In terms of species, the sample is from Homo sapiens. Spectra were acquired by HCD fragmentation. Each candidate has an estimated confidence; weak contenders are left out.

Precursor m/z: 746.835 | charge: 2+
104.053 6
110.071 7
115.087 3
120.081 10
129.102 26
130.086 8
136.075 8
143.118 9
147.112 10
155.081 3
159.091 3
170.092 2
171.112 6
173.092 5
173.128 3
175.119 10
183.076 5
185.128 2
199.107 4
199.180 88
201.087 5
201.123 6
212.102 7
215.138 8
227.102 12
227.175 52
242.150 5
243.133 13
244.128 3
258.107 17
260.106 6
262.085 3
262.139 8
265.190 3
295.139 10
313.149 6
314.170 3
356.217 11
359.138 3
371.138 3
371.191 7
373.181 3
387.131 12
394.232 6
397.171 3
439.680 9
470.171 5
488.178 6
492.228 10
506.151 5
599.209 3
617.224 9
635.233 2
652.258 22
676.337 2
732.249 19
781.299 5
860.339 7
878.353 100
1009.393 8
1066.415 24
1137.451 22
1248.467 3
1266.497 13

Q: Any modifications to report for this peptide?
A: Yes, the peptide has carbamidomethylation on C9.

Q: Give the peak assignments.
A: 104.053 [M immonium]; 129.102 [y1-H2O]; 130.086 [y1-NH3]; 147.112 [y1]; 173.092 [int. EA-CO]; 183.076 [int. EA-H2O]; 199.107 [int. PE-CO]; 199.180 [a2]; 201.087 [int. EA]; 215.138 [int. LE-CO]; 227.102 [int. PE]; 227.175 [b2]; 243.133 [int. LE]; 244.128 [y2-H2O]; 258.107 [int. EAG]; 260.106 [int. AGM]; 262.085 [int. C[Carbamidomethyl]T]; 262.139 [y2]; 314.170 [int. LEA]; 356.217 [b3]; 371.191 [int. LEAG]; 387.131 [int. PEC[Carbamidomethyl]]; 439.680 [y7(2+)]; 488.178 [int. PEC[Carbamidomethyl]T]; 492.228 [y4]; 506.151 [int. C[Carbamidomethyl]TED]; 617.224 [int. PEC[Carbamidomethyl]TE]; 635.233 [y5-NH3]; 652.258 [y5]; 732.249 [int. PEC[Carbamidomethyl]TED]; 781.299 [y6]; 860.339 [y7-H2O]; 878.353 [y7]; 1009.393 [y8]; 1066.415 [y9]; 1137.451 [y10]; 1266.497 [y11]

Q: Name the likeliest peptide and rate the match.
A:
  LLEAGMPEC[Carbamidomethyl]TEDK: 99%

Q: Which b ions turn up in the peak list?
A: b2 and b3.

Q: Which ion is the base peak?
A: That's y7 at m/z 878.353, in other words the last 7 residues (PECTEDK), charge 1+.

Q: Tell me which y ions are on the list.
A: y1, y2, y4, y5, y6, y7, y8, y9, y10 and y11.